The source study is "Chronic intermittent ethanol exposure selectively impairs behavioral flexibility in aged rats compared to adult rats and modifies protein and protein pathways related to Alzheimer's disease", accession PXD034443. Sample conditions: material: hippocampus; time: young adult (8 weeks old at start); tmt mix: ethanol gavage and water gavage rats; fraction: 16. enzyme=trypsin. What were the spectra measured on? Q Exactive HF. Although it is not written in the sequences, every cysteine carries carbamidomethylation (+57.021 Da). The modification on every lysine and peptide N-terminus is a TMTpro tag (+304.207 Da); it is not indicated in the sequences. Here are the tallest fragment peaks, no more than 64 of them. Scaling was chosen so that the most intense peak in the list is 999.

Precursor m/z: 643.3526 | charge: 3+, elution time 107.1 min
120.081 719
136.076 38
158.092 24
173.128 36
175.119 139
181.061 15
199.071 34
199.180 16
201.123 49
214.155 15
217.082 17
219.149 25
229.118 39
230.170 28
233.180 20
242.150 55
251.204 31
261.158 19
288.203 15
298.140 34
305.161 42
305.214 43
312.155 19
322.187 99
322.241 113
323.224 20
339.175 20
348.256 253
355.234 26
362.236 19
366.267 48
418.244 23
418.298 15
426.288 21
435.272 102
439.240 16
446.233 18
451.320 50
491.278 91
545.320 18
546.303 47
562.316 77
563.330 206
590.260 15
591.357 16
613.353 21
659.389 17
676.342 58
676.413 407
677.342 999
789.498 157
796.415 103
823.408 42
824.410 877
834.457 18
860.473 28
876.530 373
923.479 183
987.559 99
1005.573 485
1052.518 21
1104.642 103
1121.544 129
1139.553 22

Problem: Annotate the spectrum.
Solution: 120.081 [F immonium] | 158.092 [y1-NH3+] | 173.128 [internal SL-CO] | 175.119 [y1+] | 199.071 [internal ES-H2O] | 201.123 [internal SL] | 214.155 [internal LQ-CO] | 217.082 [internal ES] | 229.118 [internal VE] | 242.150 [internal LQ] | 261.158 [internal LF] | 305.161 [y2-NH3+] | 305.214 [cleaved tag] | 322.187 [y2+] | 355.234 [internal LLQ] | 362.236 [b1+] | 418.244 [y3-NH3+] | 435.272 [y3+] | 491.278 [b2+] | 545.320 [y4-H2O+] | 546.303 [y4-NH3+] | 562.316 [b3+] | 563.330 [y4+] | 659.389 [y5-NH3+] | 676.413 [y5+] | 677.342 [b4+] | 789.498 [y6+] | 796.415 [a5+] | 824.410 [b5+] | 876.530 [y7+] | 923.479 [b6+] | 987.559 [y8-H2O+] | 1005.573 [y8+] | 1052.518 [b7+] | 1104.642 [y9+] | 1121.544 [b8-H2O+] | 1139.553 [b8+]

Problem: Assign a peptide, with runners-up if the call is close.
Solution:
1. GEADFVESLLQLFR (high, 99%)

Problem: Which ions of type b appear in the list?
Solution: b1, b2, b3, b4, b5, b6, b7 and b8.